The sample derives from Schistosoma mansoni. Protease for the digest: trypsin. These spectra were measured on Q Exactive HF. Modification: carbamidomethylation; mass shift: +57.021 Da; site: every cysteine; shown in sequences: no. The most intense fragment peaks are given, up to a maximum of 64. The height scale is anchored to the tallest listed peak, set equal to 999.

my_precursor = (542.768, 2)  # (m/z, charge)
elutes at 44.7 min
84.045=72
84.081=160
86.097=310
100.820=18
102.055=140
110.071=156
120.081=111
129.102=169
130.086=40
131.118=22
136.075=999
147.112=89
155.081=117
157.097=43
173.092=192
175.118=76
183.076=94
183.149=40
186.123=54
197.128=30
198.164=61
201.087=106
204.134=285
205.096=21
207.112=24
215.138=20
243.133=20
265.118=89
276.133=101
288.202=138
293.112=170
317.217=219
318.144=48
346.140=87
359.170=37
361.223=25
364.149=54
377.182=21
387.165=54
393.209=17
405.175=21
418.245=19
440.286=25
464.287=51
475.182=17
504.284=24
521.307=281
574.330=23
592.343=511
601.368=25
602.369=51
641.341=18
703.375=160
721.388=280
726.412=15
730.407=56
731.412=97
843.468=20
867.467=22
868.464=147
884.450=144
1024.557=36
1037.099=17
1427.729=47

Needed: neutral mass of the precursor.
1083.521 Da, where the mass equals 2 times (m/z − 1.00728).

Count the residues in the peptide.
10 residues.

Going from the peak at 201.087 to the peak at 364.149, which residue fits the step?
Taking the difference yields 163.062, in agreement with tyrosine (Y), residue mass 163.063.

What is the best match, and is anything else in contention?
* EAYEAGFLGK, 0.99

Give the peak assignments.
[(147.112, "y1"), (204.134, "y2"), (317.217, "y3"), (464.287, "y4"), (521.307, "y5"), (592.343, "y6"), (721.388, "y7"), (884.450, "y8"), (201.087, "b2"), (364.149, "b3"), (129.102, "y1-H2O"), (130.086, "y1-NH3"), (186.123, "y2-H2O"), (504.284, "y5-NH3"), (703.375, "y7-H2O"), (183.076, "b2-H2O"), (346.140, "b3-H2O"), (475.182, "b4-H2O"), (102.055, "a1"), (173.092, "a2"), (205.096, "int(GF)"), (265.118, "int(YE-CO)"), (276.133, "int(AGF)"), (293.112, "int(YE)"), (405.175, "int(EAGF)"), (84.045, "immonium E-H2O"), (84.081, "immonium K-NH3"), (86.097, "immonium L/I"), (120.081, "immonium F"), (136.075, "immonium Y")]

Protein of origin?
NADH dehydrogenase [ubiquinone] flavoprotein 1, mitochondrial (A0A3Q0KC95), residues 181 to 190.

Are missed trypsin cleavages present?
No.